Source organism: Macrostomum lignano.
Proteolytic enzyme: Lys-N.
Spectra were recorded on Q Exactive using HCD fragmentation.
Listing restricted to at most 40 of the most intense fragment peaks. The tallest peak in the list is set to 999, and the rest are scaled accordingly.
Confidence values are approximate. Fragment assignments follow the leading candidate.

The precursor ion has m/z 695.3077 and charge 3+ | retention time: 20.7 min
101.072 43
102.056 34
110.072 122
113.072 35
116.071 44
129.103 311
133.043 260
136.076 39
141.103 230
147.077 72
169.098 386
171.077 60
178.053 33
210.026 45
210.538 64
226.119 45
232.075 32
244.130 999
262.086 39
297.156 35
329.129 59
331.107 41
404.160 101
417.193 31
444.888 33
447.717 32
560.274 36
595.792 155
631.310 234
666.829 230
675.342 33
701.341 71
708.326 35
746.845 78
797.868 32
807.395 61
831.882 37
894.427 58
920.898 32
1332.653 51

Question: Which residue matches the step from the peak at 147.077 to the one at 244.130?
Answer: Observed 97.053, residue mass 97.053, matched to proline (P).

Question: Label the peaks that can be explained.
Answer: 244.130: y3, 169.098: int PA, 133.043: imm. C(cam), 631.310: b13++, 666.829: b14++, 141.103: int PA-CO, 595.792: b12++, 110.072: imm. H, 404.160: y4, 746.845: b15++, 147.077: y2, 807.395: b7, 329.129: int C[+57.0215]PA, 894.427: b8, 1332.653: b14, 226.119: y3-H2O, 101.072: imm. Q, 262.086: int C[+57.0215]T, 831.882: b17-H2O++, 560.274: b11++, 708.326: b6, 297.156: int PAGA, 920.898: b18++, 232.075: int AC[+57.0215], 447.717: b8++, 417.193: b3

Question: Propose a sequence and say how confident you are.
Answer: KC[+57.0215]QPGHVSPAGAAAC[+57.0215]TSC[+57.0215]PAG
Match probability: 99%

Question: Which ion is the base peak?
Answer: Assignment for m/z 244.130: y3, i.e. the last 3 residues (PAG), charge 1+.

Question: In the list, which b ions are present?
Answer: b3, b6, b7, b8, b11, b12, b13, b14, b15 and b18.

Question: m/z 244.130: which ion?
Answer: The m/z 244.130 peak is y3, meaning the last 3 residues (PAG), charge 1+.

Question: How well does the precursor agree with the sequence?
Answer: The calculated value is m/z 695.3084, and the resulting error is -1.0 ppm.